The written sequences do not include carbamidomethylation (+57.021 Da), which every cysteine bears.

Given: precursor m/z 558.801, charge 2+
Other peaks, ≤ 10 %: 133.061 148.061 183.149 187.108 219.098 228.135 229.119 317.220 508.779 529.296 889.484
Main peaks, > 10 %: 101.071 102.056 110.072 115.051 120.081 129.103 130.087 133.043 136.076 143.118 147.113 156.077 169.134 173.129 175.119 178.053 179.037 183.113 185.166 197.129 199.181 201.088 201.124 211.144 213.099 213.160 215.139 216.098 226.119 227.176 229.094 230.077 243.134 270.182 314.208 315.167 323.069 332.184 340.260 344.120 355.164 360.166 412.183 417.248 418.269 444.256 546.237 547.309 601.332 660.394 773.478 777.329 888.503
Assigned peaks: {"147.113": "y1 +K", "317.220": "y3 +GI", "418.269": "y4 +T", "547.309": "y5 +E", "660.394": "y6 +L", "773.478": "y7 +L", "888.503": "y8 +D", "115.051": "b2 +GG", "229.094": "b3 +N", "344.120": "b4 +D", "129.103": "y1-H2O", "130.087": "y1-NH3", "529.296": "y5-H2O", "102.056": "imm. E"}
Candidate: GGNDLLETGIK
Conf.: near certain
Modified residues: none
Monoisotopic mass: 1115.5823 Da
Matched intensity: 24%
Bonds covered: 8 of 10
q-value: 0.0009
Precursor neutral mass: 1115.587 Da
Residues whose order the peaks leave open: G9-I10

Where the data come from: The peptides result from digestion with trypsin. Setup: Q Exactive, HCD.